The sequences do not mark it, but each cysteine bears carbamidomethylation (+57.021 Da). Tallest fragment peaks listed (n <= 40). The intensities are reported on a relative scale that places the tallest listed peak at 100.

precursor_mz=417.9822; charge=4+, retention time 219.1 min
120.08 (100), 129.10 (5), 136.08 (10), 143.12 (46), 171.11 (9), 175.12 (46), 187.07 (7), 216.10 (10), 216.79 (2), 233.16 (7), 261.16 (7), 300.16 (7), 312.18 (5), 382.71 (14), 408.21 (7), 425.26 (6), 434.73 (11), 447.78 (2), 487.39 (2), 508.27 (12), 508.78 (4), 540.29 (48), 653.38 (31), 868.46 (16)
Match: GLLADALFSQIDLHR
Estimated confidence: 0.99
Chemical formula: C75H121N21O22; Share of listed intensity explained: 92%; From protein: tRNA N6-adenosine threonylcarbamoyltransferase (tsaD, Q88QU6); Location: 23-37; Species: Pseudomonas putida; Order not fixed by the main ion series: G1-L2, L3-L7, S9-Q10
Marked peaks:
120.08 100 imm(F)
129.10 5 n/a
136.08 10 n/a
143.12 46 a2
171.11 9 b2
175.12 46 y1
187.07 7 internal AD
216.10 10 internal SQ
216.79 2 n/a
233.16 7 internal LF-CO
261.16 7 internal LF
300.16 7 internal LAD
312.18 5 y2
382.71 14 y6-NH3++
408.21 7 n/a
425.26 6 y3
434.73 11 y7++
447.78 2 n/a
487.39 2 n/a
508.27 12 y8++
508.78 4 n/a
540.29 48 y4
653.38 31 y5
868.46 16 y7

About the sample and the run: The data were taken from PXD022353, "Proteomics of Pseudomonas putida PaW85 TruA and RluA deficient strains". Sample origin: Pseudomonas putida KT2440. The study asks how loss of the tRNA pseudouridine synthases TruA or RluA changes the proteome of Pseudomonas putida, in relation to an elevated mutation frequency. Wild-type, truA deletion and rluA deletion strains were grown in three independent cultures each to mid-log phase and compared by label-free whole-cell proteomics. Experimental condition: strain: PaW85 (KT2440 isogenic); material: whole cells; genotype: truA deletion; medium: M9 glucose + casamino acids; time: mid-log phase. Proteins were digested with trypsin. These spectra were measured on LTQ Orbitrap XL.